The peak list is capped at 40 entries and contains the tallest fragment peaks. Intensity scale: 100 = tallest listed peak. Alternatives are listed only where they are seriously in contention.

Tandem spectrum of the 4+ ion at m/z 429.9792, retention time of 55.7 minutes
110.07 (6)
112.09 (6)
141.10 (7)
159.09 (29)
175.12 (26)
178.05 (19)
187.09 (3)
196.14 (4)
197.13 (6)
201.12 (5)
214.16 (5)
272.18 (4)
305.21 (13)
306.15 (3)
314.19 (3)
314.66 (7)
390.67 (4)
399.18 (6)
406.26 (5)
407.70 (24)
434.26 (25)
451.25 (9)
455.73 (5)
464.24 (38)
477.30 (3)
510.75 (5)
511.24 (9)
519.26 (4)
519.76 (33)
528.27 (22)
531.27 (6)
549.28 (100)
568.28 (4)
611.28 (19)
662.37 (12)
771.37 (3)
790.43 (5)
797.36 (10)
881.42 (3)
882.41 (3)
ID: (+304.21)-EDLQLWC(+57.02)HRR (99%)
Modifications: a TMTpro tag on the N-terminus and carbamidomethylation on C7
Elemental formula: C68[13C]7H118N22[15N]2O20S
Intensity explained: 82%
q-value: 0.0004
Protein match: Lysocardiolipin acyltransferase 1 (Lclat1, Q3UN02)
Position in protein: 260-269
Annotated peaks: 110.07: H immonium, 112.09: R-NH3 immonium, 159.09: W immonium, 175.12: y1, 305.21: whole tag, 306.15: y4-NH3²⁺, 314.19: y2-NH3, 314.66: y4²⁺, 399.18: y5-NH3²⁺, 406.26: a1, 407.70: y5²⁺, 434.26: b1, 451.25: y3-NH3, 455.73: y6-NH3²⁺, 464.24: y6²⁺, 519.76: y7-NH3²⁺, 528.27: y7²⁺, 531.27: b2-H2O, 549.28: b2, 611.28: y4-NH3, 662.37: b3, 790.43: b4, 797.36: y5-NH3

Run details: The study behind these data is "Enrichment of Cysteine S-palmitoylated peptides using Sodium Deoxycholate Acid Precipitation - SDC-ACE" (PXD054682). The study covers Acyrthosiphon pisum and Mus musculus. Recorded for this sample: material: tissue membrane protein fraction (pooled TMT mix of six tissues); tmt channels: kidney, heart, brain, liver, brown adipose tissue, white adipose tissue (2 replicates each), tissue mixture; extract: SDC-ACE enriched de-palmitoylated peptides; method: TMTpro labelling, high pH RP fractionation, Orbitrap Exploris 480, HCD; fraction: high pH fraction 04. The protein sample was treated with trypsin for digestion. Spectra were acquired by HCD fragmentation.